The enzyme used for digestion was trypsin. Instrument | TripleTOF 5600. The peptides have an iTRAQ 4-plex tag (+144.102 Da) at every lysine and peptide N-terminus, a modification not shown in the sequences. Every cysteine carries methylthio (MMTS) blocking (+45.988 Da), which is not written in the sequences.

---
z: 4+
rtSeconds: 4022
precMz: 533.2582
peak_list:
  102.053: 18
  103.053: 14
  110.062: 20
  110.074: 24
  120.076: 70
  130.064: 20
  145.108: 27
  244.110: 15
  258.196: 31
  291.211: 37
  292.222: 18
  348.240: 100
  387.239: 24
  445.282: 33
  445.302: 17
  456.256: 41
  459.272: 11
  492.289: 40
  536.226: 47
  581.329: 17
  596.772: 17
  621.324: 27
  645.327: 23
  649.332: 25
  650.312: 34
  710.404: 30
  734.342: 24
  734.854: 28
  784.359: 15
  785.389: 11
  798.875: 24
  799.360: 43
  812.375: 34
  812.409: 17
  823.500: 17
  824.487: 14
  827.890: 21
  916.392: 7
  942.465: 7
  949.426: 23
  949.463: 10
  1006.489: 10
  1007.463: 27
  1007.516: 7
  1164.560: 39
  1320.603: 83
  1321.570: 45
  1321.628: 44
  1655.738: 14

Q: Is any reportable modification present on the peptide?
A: No modification to report.

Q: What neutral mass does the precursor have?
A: Subtract 1.00728 from the m/z and multiply the result by 4: 2129.004 Da.

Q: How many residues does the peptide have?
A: 15 residues in total.

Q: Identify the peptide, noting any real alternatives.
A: LECLYHGWQFEGEGK 99%

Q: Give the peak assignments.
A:
110.074  imm H
145.108  tag ion
258.196  b1
291.211  y1
348.240  y2
387.239  b2
459.272  y3-18
536.226  b3
596.772  b8^2+
645.327  y5-18
734.342  b10^2+
812.375  b5
949.426  b6
1164.560  y9-17
1320.603  b9

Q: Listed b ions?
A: b1, b2, b3, b5, b6, b8, b9 and b10.

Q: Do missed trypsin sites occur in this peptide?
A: Zero.